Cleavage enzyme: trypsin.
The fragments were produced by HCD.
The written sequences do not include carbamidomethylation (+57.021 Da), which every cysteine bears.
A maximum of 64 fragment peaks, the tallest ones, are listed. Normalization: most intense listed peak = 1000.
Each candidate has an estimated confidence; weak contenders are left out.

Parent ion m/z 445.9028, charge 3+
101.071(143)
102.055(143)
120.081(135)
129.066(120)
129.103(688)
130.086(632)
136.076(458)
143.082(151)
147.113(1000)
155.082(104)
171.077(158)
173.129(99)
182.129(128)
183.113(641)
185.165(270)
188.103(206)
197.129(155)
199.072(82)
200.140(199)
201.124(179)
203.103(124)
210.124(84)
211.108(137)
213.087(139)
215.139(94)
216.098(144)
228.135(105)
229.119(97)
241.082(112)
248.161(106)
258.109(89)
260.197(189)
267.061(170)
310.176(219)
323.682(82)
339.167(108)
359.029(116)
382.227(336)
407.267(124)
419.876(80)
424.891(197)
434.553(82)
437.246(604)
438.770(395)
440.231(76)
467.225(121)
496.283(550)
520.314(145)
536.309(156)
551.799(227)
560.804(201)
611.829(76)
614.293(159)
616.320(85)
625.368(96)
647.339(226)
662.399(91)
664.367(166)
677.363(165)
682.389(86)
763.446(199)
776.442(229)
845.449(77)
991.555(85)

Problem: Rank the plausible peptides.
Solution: NTEDLSRPLYK, 0.99

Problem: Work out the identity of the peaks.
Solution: {"102.06": "imm(E)", "129.10": "y1-H2O", "130.09": "y1-NH3", "136.08": "imm(Y)", "147.11": "y1", "188.10": "a2", "199.07": "b2-NH3", "216.10": "b2", "310.18": "y2", "382.23": "y6(2+)", "438.77": "y7(2+)", "440.23": "p-NH3(3+)", "496.28": "y8(2+)", "520.31": "y4", "551.80": "y9-H2O(2+)", "560.80": "y9(2+)", "763.45": "y6", "991.56": "y8"}